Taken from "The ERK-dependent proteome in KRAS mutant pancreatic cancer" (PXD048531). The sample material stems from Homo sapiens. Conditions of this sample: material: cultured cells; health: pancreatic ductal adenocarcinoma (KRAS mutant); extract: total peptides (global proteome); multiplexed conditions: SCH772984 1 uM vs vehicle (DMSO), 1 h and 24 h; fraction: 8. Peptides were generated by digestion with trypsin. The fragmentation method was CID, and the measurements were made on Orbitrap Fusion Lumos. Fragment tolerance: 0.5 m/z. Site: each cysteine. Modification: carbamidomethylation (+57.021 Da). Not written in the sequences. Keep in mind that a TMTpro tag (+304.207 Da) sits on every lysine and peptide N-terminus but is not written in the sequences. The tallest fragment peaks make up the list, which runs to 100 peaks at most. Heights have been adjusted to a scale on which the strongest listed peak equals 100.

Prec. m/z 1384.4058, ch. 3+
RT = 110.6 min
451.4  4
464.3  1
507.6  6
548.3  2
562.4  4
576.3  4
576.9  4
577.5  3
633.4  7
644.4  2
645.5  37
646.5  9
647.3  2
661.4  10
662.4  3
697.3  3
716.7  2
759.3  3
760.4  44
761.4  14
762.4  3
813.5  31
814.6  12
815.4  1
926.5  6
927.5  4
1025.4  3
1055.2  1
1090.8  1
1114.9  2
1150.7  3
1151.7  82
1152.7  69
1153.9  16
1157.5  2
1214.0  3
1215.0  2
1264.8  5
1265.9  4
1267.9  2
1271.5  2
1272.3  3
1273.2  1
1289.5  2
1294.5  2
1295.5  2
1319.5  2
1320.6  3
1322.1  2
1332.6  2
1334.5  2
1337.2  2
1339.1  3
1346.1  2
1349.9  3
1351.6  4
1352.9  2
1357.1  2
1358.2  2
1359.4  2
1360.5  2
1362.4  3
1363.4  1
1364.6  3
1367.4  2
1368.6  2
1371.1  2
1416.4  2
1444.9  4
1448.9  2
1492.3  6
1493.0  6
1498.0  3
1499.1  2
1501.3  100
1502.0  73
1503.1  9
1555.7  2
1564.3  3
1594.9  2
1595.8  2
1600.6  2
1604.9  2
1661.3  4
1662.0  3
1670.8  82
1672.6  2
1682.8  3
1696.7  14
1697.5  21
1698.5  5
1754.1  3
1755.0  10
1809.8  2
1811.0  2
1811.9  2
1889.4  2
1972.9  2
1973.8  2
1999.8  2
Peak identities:
* 451.4 = y1 +K
* 645.5 = y3 +PP
* 813.5 = y5 +PA
* 1151.7 = y8 +PQL
* 1264.8 = y9 +I
* 1564.3 = y24++
* 1696.7 = y27++ +PPA
* 562.4 = b3 +AGE
* 661.4 = b4 +V
* 760.4 = b5 +V
* 1594.9 = b12
* 1754.1 = b29++
* 646.5 = y3 M+1
* 662.4 = b4 M+1
* 761.4 = b5 M+1
* 814.6 = y5 M+1
* 1152.7 = y8 M+1
* 1265.9 = y9 M+1
* 1595.8 = b12 M+1
Putative IDs: {"AGEVVPPAMYQFSQYVCQQTGLQIPQLPAPPK": "almost certain"}
Chemical formula: C177[13C]14H298N42[15N]4O52S2
Intensity explained: 41%
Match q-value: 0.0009
From protein: MICOS complex subunit MIC13 (MICOS13, Q5XKP0)
Position in protein: 44-75
Species: Homo sapiens
Precursor neutral mass: 4150.196 Da
Stretches of unproven order: A1-E3, P6-A8, M9-F12, S13-Q23, P25-L27, P28-A29